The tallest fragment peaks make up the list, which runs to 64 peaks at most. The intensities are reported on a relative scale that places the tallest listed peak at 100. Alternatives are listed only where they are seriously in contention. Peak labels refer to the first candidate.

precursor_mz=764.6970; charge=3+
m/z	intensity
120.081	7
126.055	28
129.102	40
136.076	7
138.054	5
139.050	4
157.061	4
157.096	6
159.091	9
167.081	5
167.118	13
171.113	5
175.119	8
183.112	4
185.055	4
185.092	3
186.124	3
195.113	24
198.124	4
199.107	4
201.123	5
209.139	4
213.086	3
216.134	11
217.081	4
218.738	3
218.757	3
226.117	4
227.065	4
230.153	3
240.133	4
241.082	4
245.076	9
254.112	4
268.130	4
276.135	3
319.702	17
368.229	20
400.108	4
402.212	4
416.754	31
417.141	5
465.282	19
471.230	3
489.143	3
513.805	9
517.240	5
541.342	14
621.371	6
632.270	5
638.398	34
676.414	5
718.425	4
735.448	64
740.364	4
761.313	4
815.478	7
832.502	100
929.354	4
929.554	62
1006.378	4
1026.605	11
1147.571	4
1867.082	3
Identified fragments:
175.119 → y1 +R
541.342 → y5
638.398 → y6 +P
319.702 → y6++
735.448 → y7 +P
368.229 → y7++
832.502 → y8 +P
416.754 → y8++
929.554 → y9 +P
465.282 → y9++
1026.605 → y10 +P
513.805 → y10++
216.134 → b2 +SK
402.212 → b3 +W
517.240 → b4 +D
632.270 → b5 +D
761.313 → b6 +E
621.371 → y6-NH3
718.425 → y7-NH3
815.478 → y8-NH3
198.124 → b2-H2O
199.107 → b2-NH3
157.096 → int SP-CO
167.081 → int SP-H2O
167.118 → int PP-CO
171.113 → int VA
185.092 → int SP
195.113 → int PP
217.081 → int DE-CO
227.065 → int DE-H2O
245.076 → int DE
417.141 → int WDD
489.143 → int DDEE
159.091 → Imm-W
Call: SKWDDEEDSSSPPPPPPVVAR, probability 99%
Modified residues: none
Chemical formula: C100H150N26O36
Backbone bonds with an ion: 12 of 20
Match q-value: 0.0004
Source protein: Eukaryotic translation initiation factor 3 subunit J (HCR1, A0AAN5YP48)
Cleavage: one end was not made by the enzyme
Residues whose order the peaks leave open: S1-K2, E7-S11, P17-A20

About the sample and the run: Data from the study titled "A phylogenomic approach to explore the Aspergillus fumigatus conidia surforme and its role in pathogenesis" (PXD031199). Sample details: material: conidial surface peptides (trypsin shaving); medium: potato dextrose agar. Cleavage enzyme: trypsin. Acquired on Q Exactive HF.